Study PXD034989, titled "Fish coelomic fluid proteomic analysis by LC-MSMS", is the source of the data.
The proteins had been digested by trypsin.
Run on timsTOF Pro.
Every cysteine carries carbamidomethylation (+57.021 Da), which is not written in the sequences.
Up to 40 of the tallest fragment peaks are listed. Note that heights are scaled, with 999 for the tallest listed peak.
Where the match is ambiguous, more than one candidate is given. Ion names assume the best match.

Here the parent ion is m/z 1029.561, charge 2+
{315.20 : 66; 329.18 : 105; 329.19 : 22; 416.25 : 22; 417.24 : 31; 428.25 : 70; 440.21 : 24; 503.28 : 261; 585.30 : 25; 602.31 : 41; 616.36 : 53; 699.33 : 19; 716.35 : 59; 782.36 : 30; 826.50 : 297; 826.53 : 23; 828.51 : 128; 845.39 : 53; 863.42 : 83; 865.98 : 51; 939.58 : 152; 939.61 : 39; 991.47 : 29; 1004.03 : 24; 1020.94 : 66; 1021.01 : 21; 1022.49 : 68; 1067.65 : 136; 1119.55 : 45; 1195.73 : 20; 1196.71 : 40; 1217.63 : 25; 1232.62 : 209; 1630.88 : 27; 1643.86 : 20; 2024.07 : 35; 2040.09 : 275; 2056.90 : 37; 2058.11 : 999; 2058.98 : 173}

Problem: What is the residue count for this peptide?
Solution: The peptide is 19 residues long.

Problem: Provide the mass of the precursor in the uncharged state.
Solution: The value is 2057.107 Da, the product of (m/z − 1.00728) and 2.

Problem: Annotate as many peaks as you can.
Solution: y3 315.20, y4 416.25, y5 503.28, y6 616.36, y8 826.50, y9 939.58, y10 1067.65, y15 1630.88, b3 329.18, b4 428.25, b6 602.31, b7 716.35, b8 863.42, b9 991.47, b10 1119.55, b11 1232.62, b7-NH3 699.33, precursor 2058.11

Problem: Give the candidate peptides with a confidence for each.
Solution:
1) TNIVSSNFQQLPLISTPAK [confident, 99%]

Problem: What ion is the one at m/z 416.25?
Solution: At m/z 416.25 the ion is y4, which denotes the last 4 residues (TPAK), charge 1+.

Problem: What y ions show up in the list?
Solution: y3, y4, y5, y6, y8, y9, y10 and y15.

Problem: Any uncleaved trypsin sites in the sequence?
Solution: None present.